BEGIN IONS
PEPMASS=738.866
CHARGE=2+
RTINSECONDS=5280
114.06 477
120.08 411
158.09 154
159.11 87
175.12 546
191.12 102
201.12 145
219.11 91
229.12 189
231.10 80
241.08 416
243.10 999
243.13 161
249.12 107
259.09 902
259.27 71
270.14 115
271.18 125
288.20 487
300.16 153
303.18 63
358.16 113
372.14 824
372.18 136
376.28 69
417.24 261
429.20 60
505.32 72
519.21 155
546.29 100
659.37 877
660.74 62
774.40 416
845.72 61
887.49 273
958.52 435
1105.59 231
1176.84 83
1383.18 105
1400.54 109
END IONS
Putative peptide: [Acetyl]-AEEFALDLEELR
Reliability: 99%
Could also be: none
PTMs: acetylation on the N-terminus | Calculated monoisotopic mass: 1475.7144 Da | Bonds covered: 11 of 11 | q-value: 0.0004 | Source protein: Calcyclin-binding protein (KIW84_073338, A0A9D4ZX73) | Protein's organism: Pisum sativum | Measured neutral mass: 1475.717 Da
Assignments:
y1+: 175.12
y2+: 288.20
y3+: 417.24
y4+: 546.29
y5+: 659.37
y6+: 774.40
y7+: 887.49
y8+: 958.52
y9+: 1105.59
b1+: 114.06
b2+: 243.10
b3+: 372.14
b4+: 519.21
y1-NH3+: 158.09
y2-NH3+: 271.18
int FA-CO: 191.12
int LD-CO: 201.12
int FA: 219.11
int LD: 229.12
int EE-CO: 231.10
int EE-H2O: 241.08
int LE: 243.13
int EE: 259.09
int ALD: 300.16
int DLE: 358.16
int LEE: 372.18
F immonium: 120.08

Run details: organism=Lathyrus oleraceus subsp. oleraceus. Conditions of this sample: material: seed protein isolate. The protease here was trypsin. Measurements were performed with Q Exactive as the instrument.